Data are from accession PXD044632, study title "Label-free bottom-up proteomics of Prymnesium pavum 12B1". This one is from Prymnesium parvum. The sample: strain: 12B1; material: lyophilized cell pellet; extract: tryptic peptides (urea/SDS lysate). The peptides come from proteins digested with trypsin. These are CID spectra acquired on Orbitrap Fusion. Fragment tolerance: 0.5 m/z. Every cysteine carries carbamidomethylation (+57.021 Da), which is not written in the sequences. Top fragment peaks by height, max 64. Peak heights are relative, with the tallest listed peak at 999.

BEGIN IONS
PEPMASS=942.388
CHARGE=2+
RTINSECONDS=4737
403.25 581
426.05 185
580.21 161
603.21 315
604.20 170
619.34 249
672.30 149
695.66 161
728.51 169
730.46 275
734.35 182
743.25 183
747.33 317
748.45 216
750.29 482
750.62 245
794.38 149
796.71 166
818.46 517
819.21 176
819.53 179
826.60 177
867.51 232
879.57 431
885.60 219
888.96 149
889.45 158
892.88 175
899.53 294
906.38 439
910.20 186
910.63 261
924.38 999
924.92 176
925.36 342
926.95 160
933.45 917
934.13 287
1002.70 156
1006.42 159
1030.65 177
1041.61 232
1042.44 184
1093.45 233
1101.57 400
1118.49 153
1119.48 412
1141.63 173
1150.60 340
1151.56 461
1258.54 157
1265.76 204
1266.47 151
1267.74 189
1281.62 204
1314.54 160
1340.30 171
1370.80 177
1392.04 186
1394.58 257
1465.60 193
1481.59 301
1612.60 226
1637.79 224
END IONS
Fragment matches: 403.25: y3; 603.21: y5; 750.29: y6; 879.57: y7; 1093.45: y9; 1150.60: y10; 1265.76: y11; 1394.58: y12; 1465.60: y13; 1637.79: y15; 892.88: y16^2+; 619.34: b6; 734.35: b7; 906.38: b9; 1281.62: b12; 1481.59: b14; 1612.60: b15; 933.45: precursor-H2O^2+
Proposed sequence: VM[+15.9949]GDAEDGDVEFAEMPR (99%)
Modified residues: oxidation on M2; Cleavages seen: 13 of 16; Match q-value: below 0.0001; Species: Prymnesium parvum; Observed mass: 1882.761 Da; Order taken from the database: G3-D4, A13-E14, P16-R17